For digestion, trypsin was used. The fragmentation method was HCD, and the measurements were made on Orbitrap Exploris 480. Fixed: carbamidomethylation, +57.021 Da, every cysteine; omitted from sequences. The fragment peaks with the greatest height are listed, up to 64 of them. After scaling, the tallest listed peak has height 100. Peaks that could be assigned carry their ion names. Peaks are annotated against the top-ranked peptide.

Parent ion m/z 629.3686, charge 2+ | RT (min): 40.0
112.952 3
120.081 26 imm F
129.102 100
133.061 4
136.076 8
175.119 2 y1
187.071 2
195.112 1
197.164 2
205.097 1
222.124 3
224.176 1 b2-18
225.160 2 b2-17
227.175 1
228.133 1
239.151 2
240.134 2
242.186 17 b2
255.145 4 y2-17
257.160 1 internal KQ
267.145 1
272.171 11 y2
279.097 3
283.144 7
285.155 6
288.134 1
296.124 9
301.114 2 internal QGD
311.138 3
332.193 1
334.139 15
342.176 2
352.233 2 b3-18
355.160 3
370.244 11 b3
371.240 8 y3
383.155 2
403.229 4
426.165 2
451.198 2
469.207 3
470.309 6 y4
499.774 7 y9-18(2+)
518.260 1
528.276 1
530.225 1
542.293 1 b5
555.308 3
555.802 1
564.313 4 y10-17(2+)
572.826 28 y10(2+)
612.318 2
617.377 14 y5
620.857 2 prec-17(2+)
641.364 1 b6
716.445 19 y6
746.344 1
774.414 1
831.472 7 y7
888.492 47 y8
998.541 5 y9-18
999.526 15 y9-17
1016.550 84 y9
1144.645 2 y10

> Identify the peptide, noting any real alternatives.
1. IKQGDVFVVPR (almost certain, 99%)